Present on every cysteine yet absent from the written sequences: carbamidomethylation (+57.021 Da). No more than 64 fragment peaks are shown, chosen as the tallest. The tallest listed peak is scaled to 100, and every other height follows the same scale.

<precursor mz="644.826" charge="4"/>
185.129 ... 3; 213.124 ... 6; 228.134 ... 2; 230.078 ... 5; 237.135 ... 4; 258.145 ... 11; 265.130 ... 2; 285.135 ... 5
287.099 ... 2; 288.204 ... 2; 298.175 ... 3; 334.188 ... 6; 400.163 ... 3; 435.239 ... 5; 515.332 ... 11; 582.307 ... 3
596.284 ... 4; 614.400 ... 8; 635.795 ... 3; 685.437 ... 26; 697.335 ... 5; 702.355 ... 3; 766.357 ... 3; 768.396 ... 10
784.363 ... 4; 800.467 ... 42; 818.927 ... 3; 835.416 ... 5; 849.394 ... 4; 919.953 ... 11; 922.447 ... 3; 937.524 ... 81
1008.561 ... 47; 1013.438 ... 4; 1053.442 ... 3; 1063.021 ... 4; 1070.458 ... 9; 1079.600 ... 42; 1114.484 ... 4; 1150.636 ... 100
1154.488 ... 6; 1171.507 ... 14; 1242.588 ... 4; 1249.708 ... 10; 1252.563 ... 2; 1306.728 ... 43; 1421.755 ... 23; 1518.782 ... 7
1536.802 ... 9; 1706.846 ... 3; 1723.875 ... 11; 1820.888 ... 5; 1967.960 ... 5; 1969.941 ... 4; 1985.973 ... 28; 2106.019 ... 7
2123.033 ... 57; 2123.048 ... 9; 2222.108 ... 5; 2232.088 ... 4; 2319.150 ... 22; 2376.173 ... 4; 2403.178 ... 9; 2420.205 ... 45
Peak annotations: 228.134 = int. NL; 230.078 = int. ND; 237.135 = int. VH; 258.145 = b3; 285.135 = int. HF; 287.099 = int. NDG; 288.204 = y2; 298.175 = int. VTP; 334.188 = int. PVH; 400.163 = int. HFD; 435.239 = int. TPVH; 515.332 = y4; 596.284 = int. PVHFD; 614.400 = y5; 635.795 = b12(2+); 685.437 = y6; 768.396 = y15(2+); 800.467 = y7; 818.927 = y16(2+); 835.416 = b8-H2O; 919.953 = y18(2+); 922.447 = b9-H2O; 937.524 = y8; 1008.561 = y9; 1079.600 = y10; 1150.636 = y11; 1249.708 = y12; 1252.563 = b12-H2O; 1306.728 = y13; 1421.755 = y14; 1518.782 = y15-NH3; 1706.846 = y17-NH3; 1723.875 = y17; 1820.888 = y18-H2O; 1967.960 = y19-H2O; 1985.973 = y19; 2106.019 = y20-NH3; 2123.033 = y20; 2222.108 = y21; 2319.150 = y22; 2403.178 = y23-NH3; 2420.205 = y23
Likeliest peptide: GVTPVHFDSTNDGVAAAHDAVNLLR
ID confidence: 99%
Could also be: none found
Modifications: none
Molecular formula: C111H174N34O37
Monoisotopic mass: 2575.2779 Da
Explained intensity: 87%

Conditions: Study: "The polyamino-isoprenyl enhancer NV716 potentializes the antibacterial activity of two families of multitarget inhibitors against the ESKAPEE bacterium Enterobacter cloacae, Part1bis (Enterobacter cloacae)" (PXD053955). The sample was taken from Enterobacter cloacae. Conditions of this sample: strain: ATCC 23355; material: cell lysate; extract: streptavidin enrichment of click-labelled proteins. The proteins were cleaved with trypsin. Spectra from Q Exactive Plus. Where isotope peaks gave a fragment's charge, it was converted to its singly charged m/z.